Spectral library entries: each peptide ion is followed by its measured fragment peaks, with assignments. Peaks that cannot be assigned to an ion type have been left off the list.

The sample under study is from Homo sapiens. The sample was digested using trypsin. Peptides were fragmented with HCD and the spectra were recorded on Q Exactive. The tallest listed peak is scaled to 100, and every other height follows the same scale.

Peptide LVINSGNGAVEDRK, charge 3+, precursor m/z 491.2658
m/z=129.102 RelativeIntensity=76 assignment=y1-H2O
m/z=130.086 RelativeIntensity=15 assignment=y1-NH3
m/z=147.113 RelativeIntensity=32 assignment=y1
m/z=185.165 RelativeIntensity=100 assignment=a2
m/z=213.159 RelativeIntensity=44 assignment=b2
m/z=228.134 RelativeIntensity=19 assignment=internal GAV
m/z=303.214 RelativeIntensity=14 assignment=y2
m/z=315.166 RelativeIntensity=8 assignment=y5-NH3^2
m/z=400.231 RelativeIntensity=7 assignment=y3-H2O
m/z=418.241 RelativeIntensity=9 assignment=y3
m/z=473.237 RelativeIntensity=8 assignment=y9^2
m/z=516.756 RelativeIntensity=24 assignment=y10^2
m/z=547.284 RelativeIntensity=19 assignment=y4
m/z=564.773 RelativeIntensity=6 assignment=y11-H2O^2
m/z=565.266 RelativeIntensity=16 assignment=y11-NH3^2
m/z=573.778 RelativeIntensity=42 assignment=y11^2
m/z=621.807 RelativeIntensity=13 assignment=y12-NH3^2
m/z=630.321 RelativeIntensity=38 assignment=y12^2
m/z=646.353 RelativeIntensity=20 assignment=y5
m/z=671.344 RelativeIntensity=13 assignment=y13-NH3^2
m/z=717.388 RelativeIntensity=9 assignment=y6
m/z=774.409 RelativeIntensity=20 assignment=y7
m/z=888.452 RelativeIntensity=11 assignment=y8
m/z=945.472 RelativeIntensity=14 assignment=y9
m/z=1032.503 RelativeIntensity=21 assignment=y10
m/z=1146.545 RelativeIntensity=8 assignment=y11
Match confidence: confident, 99%